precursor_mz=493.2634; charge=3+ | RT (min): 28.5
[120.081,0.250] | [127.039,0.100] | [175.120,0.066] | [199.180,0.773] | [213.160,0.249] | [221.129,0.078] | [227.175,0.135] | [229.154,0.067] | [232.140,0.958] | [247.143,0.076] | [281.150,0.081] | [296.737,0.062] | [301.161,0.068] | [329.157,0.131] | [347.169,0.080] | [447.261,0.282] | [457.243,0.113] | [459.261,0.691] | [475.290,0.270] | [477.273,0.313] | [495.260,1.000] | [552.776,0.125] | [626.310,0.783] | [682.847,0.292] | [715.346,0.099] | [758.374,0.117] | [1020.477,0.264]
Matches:
* IIFDTGVTQRDGR: 99%
Mods: none
Formula: C63H104N20O21
Calculated mass: 1476.7685 Da
Cleavages seen: 7 of 12
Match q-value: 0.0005
Observed mass: 1476.768 Da
Stretches of unproven order: T5-R10
Identified fragments:
immonium F 120.081
y1+ 175.120
a2+ 199.180
b2+ 227.175
y2+ 232.140
y3-H2O+ 329.157
y3+ 347.169
y9++ 495.260
y10++ 552.776
y11++ 626.310
y12++ 682.847
y6-NH3+ 715.346

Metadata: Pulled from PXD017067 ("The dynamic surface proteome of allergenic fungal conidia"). The sample: material: resting conidia. Proteins were subjected to digestion with trypsin. For these measurements the instrument was Q Exactive.